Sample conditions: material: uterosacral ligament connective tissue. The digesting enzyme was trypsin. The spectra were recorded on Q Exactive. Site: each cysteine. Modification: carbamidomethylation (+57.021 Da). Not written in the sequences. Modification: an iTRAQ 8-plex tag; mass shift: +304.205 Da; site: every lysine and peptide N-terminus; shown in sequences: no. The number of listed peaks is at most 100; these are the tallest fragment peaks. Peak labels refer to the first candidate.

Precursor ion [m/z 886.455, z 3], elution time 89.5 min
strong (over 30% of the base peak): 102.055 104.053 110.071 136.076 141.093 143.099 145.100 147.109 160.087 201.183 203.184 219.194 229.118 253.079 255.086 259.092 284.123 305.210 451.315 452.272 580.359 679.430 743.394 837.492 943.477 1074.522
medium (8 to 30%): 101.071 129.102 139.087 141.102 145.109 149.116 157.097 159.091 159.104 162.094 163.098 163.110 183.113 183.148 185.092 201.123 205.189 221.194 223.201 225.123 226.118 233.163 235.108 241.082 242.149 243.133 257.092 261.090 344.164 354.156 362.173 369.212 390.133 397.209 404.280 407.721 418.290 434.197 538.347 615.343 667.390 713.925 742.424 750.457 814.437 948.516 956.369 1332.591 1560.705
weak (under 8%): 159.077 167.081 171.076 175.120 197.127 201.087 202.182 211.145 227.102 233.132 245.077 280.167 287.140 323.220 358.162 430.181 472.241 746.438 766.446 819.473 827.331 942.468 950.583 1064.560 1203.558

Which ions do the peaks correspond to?
y1+ 451.315, b5+ 943.477, Imm-M 104.053, y5+ 837.492, y2+ 580.359, Imm-Y 136.076, whole tag 305.210, b3+ 743.394, y3+ 679.430, Imm-E 102.055, b1+ 452.272, b6+ 1074.522, y4+ 750.457, Imm-Q 101.071, b2+ 615.343, b4+ 814.437, b8+ 1332.591, internal EME 390.133, b10+ 1560.705, y6+ 950.583, b7+ 1203.558, y5-H2O+ 819.473

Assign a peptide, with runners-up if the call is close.
1. FYQAEMEELDFISAVEK [99%]

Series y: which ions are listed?
y1, y2, y3, y4, y5 and y6.

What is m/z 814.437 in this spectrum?
The ion b4+ accounts for m/z 814.437: the first 4 residues (FYQA), charge 1+.